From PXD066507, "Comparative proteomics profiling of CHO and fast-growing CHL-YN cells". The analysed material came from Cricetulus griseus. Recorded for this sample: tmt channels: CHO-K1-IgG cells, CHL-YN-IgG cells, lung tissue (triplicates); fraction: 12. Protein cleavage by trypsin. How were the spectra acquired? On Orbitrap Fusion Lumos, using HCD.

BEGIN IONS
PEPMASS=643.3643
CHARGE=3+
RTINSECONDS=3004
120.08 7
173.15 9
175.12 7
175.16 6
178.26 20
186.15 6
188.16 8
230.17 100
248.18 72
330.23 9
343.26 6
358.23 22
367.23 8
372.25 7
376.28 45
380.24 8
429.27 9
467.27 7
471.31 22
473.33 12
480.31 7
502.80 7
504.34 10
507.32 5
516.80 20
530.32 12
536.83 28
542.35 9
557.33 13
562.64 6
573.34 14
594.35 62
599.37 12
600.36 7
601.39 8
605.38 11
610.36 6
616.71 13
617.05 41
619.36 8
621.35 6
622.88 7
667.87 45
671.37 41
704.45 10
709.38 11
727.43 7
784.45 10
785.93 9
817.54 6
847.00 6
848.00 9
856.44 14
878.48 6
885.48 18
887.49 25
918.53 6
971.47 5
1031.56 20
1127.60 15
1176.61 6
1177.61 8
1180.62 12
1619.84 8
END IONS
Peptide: [TMT6plex]-QLEK[TMT6plex]DFN[Deamidated]SMK[TMT6plex]
ID confidence: very high, 99%
Chemical formula: C77[13C]12H145N16[15N]3O25S
Monoisotopic mass: 1927.0693 Da
Bond coverage: 9 of 9
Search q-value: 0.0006
From protein: Large ribosomal subunit protein uL3 (Rpl3, A0A8C2MUL9)
Residues whose order the peaks leave open: none
Peak annotations: 120.08 -> immonium F | 230.17 -> cleaved tag | 330.23 -> a1 | 358.23 -> b1 | 376.28 -> y1 | 471.31 -> b2 | 507.32 -> y2 | 536.83 -> b5++ | 594.35 -> y3 | 600.36 -> b3 | 610.36 -> b6++ | 667.87 -> b7++ | 709.38 -> y4 | 785.93 -> y9++ | 856.44 -> y5 | 971.47 -> y6